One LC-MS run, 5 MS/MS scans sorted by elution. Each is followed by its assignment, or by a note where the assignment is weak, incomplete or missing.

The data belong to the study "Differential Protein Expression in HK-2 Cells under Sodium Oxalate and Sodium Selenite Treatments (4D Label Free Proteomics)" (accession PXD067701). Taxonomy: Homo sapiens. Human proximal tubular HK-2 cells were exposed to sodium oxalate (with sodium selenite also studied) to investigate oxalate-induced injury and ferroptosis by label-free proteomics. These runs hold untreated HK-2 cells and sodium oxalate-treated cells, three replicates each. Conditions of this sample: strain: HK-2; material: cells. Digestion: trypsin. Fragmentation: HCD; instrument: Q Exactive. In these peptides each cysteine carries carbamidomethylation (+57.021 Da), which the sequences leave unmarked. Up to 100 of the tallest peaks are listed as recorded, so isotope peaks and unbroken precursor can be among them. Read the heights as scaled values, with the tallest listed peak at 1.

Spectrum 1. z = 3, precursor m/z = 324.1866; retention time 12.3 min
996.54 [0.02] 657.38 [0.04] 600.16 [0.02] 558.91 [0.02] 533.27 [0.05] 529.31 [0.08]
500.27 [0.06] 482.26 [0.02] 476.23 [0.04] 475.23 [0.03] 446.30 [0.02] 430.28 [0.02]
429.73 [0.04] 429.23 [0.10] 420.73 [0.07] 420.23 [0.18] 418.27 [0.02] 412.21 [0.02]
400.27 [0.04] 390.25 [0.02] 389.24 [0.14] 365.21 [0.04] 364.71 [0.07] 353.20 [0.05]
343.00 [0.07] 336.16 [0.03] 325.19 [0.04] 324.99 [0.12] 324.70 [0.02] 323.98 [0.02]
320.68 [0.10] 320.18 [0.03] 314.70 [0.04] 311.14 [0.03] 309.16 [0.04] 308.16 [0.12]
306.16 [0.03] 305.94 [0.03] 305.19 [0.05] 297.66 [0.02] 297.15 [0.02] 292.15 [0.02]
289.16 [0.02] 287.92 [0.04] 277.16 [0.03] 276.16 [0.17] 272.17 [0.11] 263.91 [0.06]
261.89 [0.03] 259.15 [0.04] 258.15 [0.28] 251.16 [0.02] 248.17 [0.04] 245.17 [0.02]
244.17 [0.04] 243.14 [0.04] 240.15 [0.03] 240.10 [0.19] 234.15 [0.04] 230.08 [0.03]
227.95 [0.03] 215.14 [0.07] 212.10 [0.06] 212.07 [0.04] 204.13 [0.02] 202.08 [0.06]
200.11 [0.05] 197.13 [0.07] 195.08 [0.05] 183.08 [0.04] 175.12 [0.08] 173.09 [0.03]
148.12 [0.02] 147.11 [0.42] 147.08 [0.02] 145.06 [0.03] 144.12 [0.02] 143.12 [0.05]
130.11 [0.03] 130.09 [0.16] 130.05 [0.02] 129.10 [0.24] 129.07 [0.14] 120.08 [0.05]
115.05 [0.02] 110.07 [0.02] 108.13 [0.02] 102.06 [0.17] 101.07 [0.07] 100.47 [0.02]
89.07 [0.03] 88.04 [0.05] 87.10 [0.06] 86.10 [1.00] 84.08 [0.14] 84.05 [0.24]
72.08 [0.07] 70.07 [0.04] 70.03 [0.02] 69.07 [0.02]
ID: IEAQEKPR - firm
Matched intensity: 39%
Cleavages seen: 7 of 7
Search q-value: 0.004
From protein: Spectrin beta chain, non-erythrocytic 1 (SPTBN1, Q01082)
Neutral mass: 969.538 Da
Specificity: one end was not made by the enzyme
Assigned peaks: imm(P) (70.07), imm(E-H2O) (84.05), imm(K-NH3) (84.08), imm(L/I) (86.10), imm(L/I) isotope (87.10), imm(Q) (101.07), imm(E) (102.06), y1 (175.12), a2 (215.14), b2 (243.14), y2 (272.17), y5-H2O^2 (320.18), y5-NH3^2 (320.68), y6^2 (364.71), y6^2 isotope (365.21), y3 (400.27), y7-H2O^2 (420.23), y7^2 (429.23), y7^2 isotope (429.73), y4 (529.31), y5 (657.38)

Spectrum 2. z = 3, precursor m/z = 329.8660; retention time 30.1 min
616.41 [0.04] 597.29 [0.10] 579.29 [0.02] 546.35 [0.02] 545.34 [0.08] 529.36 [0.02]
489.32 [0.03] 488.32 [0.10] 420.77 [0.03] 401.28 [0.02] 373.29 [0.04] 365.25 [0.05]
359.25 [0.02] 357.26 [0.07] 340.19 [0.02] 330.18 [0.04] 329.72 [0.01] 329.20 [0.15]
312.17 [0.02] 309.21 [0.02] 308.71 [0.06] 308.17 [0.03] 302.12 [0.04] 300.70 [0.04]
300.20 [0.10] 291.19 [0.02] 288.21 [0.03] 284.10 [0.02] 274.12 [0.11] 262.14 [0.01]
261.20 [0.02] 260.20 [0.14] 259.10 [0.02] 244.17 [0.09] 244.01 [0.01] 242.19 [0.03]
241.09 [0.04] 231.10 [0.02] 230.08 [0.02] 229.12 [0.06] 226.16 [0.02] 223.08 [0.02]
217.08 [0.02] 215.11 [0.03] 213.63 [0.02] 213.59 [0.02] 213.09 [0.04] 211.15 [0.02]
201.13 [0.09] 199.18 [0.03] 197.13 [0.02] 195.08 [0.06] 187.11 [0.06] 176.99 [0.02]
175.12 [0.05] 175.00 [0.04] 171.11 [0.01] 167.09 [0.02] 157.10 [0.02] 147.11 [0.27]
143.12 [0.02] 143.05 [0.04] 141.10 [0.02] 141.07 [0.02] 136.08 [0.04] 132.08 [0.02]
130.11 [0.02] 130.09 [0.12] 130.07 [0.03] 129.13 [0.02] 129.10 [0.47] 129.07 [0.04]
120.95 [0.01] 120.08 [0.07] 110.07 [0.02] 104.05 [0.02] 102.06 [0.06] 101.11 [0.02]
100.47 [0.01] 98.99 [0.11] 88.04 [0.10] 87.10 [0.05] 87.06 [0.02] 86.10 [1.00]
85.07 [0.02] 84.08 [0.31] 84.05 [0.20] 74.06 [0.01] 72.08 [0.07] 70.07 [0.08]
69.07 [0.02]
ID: EELKDLLK - firm
Matched intensity: 64%
Cleavages seen: 6 of 7
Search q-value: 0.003
From protein: Hepatocyte growth factor-regulated tyrosine kinase substrate (HGS, O14964)
Neutral mass: 986.576 Da
Specificity: one end was not made by the enzyme
Assigned peaks: y1^2 (74.06), imm(E-H2O) (84.05), imm(K-NH3) (84.08), imm(L/I) (86.10), imm(L/I) isotope (87.10), imm(D) (88.04), imm(K) (101.11), a1 (102.06), y1-H2O (129.10), y1-NH3 (130.09), y1 (147.11), DL-CO internal (201.13), DL internal (229.12), a2 (231.10), b2-H2O (241.09), y2-H2O (242.19), b2 (259.10), y2 (260.20), y2 isotope (261.20), y5-NH3^2 (300.20), y5-NH3^2 isotope (300.70), y5^2 (308.71), y6^2 (365.25), y3 (373.29), y7-H2O^2 (420.77), y4 (488.32), y4 isotope (489.32), b5-H2O (597.29), y5 (616.41)

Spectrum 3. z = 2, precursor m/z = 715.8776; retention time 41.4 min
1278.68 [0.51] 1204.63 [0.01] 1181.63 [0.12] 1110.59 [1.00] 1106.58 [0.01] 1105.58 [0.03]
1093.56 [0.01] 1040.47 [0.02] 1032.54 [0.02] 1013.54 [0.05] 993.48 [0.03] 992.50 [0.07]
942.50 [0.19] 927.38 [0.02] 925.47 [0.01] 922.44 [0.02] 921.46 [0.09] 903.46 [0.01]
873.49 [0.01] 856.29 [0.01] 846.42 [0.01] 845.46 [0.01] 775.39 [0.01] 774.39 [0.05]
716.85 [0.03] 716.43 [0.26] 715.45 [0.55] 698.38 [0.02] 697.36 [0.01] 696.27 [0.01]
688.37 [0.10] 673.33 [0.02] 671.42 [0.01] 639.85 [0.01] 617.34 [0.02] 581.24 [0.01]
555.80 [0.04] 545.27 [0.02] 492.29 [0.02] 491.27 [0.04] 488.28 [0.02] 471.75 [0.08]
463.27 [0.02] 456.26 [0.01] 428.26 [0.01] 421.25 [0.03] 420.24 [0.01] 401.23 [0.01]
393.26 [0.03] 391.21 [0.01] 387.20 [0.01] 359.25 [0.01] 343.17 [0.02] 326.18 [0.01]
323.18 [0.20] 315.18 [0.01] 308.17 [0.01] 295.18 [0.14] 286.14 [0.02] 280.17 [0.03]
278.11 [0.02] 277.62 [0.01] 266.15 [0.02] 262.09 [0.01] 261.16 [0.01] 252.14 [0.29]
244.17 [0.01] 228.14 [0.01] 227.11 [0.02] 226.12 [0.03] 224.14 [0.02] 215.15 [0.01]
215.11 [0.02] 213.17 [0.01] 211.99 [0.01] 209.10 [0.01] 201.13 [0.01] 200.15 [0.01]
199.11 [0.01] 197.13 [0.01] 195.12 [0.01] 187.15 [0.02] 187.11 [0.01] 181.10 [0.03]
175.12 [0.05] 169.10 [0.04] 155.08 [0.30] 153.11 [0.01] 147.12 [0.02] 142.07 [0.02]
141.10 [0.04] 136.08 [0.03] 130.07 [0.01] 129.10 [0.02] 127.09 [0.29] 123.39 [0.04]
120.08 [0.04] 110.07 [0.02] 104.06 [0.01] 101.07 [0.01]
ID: EPVLAFTQGSPER - good
Matched intensity: 9%
Cleavages seen: 9 of 12
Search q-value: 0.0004
From protein: Delta-1-pyrroline-5-carboxylate dehydrogenase, mitochondrial (ALDH4A1, P30038)
Neutral mass: 1429.741 Da
Specificity: one end was not made by the enzyme
Assigned peaks: imm(F) (120.08), y1 (175.12), a2 (199.11), b2 (227.11), b3 (326.18), y3 (401.23), b4-H2O (421.25), b5-H2O (492.29), y5 (545.27), y6 (673.33), y7 (774.39), y7 isotope (775.39), y8 (921.46), y9 (992.50), y10 (1105.58), y10 isotope (1106.58), y11 (1204.63)

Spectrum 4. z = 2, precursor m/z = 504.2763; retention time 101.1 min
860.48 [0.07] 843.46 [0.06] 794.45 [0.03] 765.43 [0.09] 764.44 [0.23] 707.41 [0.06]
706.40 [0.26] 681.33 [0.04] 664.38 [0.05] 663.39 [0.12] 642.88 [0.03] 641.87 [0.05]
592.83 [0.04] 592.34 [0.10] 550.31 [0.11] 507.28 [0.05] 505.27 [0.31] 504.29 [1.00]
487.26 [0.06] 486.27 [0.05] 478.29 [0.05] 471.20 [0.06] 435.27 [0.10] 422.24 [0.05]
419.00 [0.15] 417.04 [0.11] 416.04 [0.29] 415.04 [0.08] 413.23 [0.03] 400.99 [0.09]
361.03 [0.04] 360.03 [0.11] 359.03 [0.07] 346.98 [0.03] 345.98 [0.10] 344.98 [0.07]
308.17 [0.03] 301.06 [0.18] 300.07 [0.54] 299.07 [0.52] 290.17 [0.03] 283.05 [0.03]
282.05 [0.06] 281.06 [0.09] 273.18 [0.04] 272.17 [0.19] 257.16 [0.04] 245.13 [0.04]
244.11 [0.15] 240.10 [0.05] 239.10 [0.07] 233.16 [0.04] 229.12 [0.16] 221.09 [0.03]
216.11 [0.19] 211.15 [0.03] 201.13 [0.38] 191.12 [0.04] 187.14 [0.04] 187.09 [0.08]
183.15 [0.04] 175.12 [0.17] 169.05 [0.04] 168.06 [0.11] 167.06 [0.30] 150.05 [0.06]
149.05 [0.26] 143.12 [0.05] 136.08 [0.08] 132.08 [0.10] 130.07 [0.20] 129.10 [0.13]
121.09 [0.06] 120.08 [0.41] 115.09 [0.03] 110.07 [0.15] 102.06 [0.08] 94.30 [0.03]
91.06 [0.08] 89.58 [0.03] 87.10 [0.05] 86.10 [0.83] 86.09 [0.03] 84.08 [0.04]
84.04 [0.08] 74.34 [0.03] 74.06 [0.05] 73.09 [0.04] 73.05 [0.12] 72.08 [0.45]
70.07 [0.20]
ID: GWTLDFLR - fair
Neutral mass: 1006.538 Da
Assigned peaks: imm(T) (74.06), imm(L/I) (86.10), imm(L/I) isotope (87.10), imm(F) (120.08), imm(F) isotope (121.09), y1 (175.12), a2 (216.11), b2 (244.11), y3 (435.27), y4 (550.31), y5 (663.39), y6 (764.44), y6 isotope (765.43)

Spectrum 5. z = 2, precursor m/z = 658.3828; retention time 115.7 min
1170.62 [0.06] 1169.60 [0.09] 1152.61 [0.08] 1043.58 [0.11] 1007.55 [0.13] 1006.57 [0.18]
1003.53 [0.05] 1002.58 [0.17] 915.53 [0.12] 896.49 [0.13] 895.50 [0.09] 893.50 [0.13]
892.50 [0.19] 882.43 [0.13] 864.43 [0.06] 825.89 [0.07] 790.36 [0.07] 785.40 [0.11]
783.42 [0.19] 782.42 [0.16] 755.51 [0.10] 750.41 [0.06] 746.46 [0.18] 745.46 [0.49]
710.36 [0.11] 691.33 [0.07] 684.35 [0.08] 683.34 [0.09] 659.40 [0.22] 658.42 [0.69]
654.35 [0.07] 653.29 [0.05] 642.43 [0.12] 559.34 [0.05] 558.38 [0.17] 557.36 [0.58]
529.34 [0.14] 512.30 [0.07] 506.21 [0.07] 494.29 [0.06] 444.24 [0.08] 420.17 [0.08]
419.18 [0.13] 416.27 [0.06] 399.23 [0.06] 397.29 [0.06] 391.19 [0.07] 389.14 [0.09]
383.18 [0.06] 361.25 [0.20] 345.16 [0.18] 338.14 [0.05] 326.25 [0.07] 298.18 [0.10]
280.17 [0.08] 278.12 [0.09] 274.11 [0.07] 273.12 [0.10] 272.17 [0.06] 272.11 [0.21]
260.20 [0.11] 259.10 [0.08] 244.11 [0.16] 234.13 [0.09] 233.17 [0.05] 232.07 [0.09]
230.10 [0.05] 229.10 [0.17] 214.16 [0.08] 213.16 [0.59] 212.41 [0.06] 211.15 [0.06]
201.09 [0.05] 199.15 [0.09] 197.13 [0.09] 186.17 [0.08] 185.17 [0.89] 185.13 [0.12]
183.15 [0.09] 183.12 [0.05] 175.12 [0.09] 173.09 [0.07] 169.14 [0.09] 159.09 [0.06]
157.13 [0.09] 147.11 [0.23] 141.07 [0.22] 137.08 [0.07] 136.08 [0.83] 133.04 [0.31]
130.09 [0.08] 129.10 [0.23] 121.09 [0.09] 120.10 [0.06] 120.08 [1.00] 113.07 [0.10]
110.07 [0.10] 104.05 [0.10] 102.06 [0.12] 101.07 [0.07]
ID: EALSCLLLQLR - good
Matched intensity: 9%
Cleavages seen: 8 of 10
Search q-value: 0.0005
From protein: Integrator complex subunit 3 (INTS3, Q68E01)
Neutral mass: 1314.751 Da
Specificity: one end was not made by the enzyme
Assigned peaks: a1 (102.06), imm(C(cam)) (133.04), a2 (173.09), y1 (175.12), b2 (201.09), y3 (416.27), y4 (529.34), y5 (642.43), y6 (755.51), y7 (915.53), y8 (1002.58)